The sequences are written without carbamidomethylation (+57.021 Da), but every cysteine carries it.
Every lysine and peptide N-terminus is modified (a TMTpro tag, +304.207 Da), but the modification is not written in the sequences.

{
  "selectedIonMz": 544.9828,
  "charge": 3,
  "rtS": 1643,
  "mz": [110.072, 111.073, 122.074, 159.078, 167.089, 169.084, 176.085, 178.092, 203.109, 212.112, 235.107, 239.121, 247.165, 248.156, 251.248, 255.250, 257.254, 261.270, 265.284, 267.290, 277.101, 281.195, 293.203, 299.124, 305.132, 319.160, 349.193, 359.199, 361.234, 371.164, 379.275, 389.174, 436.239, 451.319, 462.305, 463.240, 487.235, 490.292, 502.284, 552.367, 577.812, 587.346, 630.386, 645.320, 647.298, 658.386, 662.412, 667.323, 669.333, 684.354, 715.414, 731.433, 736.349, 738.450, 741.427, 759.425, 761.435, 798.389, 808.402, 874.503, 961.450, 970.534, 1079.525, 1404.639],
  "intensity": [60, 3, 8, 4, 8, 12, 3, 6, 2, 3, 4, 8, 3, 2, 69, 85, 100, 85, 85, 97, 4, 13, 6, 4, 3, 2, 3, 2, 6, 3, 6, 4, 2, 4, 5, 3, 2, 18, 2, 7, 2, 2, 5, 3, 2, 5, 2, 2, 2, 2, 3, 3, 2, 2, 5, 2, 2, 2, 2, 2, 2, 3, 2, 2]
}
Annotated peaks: y1 +K = 451.319 | y2 +T = 552.367 | y5 +HGQ = 874.503 | b2 +GQ = 490.292 | b3 +P = 587.346 | b4 +A = 658.386 | b5 +T = 759.425 | y3-H2O = 662.412 | b5-H2O = 741.427 | a2 = 462.305 | a4 = 630.386 | a5 = 731.433 | imm H = 110.072
Peptide matches: {"GQPATHGQTK": "good, 90%"}
Molecular formula: C58[13C]14H119N17[15N]4O21
Calculated mass: 1631.9240 Da
Matched intensity: 15%
Protein match: Large ribosomal subunit protein uL3m (Mrpl3, A0A8C2MBR8)
Stretches of unproven order: G1-Q2, H6-Q8

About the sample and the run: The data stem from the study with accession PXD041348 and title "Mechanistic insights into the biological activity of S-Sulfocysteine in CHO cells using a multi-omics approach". The sample comes from Cricetulus griseus. Conditions of this sample: run type: fraction series; strain: CHO-K1 GS; material: cells; extract: tryptic peptides, high pH reversed-phase fraction; fraction: fraction 3. The digestion used trypsin. These spectra were measured on timsTOF Pro.